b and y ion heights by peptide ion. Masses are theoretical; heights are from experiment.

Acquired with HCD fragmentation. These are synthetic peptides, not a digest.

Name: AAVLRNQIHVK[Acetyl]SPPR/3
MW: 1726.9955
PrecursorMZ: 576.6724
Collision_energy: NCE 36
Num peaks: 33
143.081 14 b2
175.119 15 y1
242.150 12 b3
272.172 3 y2
313.685 2 y5 2+
363.219 9 y6 2+
369.224 27 y3
377.222 14 b7 2+
431.748 26 y7 2+
456.257 48 y4
488.290 28 y8 2+
502.293 39 b9 2+
511.335 3 b5
551.828 7 b10 2+
552.320 2 y9 2+
609.341 7 y10 2+
625.378 11 b6
626.362 99 y5
636.880 14 b11 2+
680.396 8 b12 2+
687.392 7 y11 2+
725.430 100 y6
728.923 3 b13 2+
743.934 21 y12 2+
753.437 51 b7
793.468 25 y13 2+
828.986 11 y14 2+
862.489 48 y7
866.521 86 b8
975.573 9 y8
1003.580 16 b9
1102.648 3 b10
1217.675 2 y10

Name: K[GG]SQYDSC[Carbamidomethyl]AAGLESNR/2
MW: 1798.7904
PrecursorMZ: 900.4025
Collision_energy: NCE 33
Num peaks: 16
175.119 11 y1
330.177 24 b2
376.194 35 y3
458.236 21 b3
505.237 31 y4
621.299 14 b4
675.342 74 y6
736.326 14 b5
746.379 63 y7
817.416 37 y8
977.447 46 y9
1064.479 100 y10
1179.506 86 y11
1342.569 92 y12
1470.628 49 y13
1557.660 35 y14

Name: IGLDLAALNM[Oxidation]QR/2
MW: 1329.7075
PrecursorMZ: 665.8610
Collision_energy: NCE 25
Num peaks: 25
171.113 11 b2
175.119 7 y1
284.197 9 b3
303.178 5 y2
399.224 57 b4
410.211 2 y7 2+
450.213 8 y3
466.753 3 y8 2+
512.308 21 b5
524.266 3 y9 2+
564.256 51 y4
580.808 6 y10 2+
583.345 19 b6
609.319 5 y11 2+
654.382 22 b7
677.340 53 y5
748.377 100 y6
767.466 7 b8
819.414 98 y7
881.509 2 b9
932.498 30 y8
1028.544 1 b10
1047.525 33 y9
1160.609 3 y10
1217.631 8 y11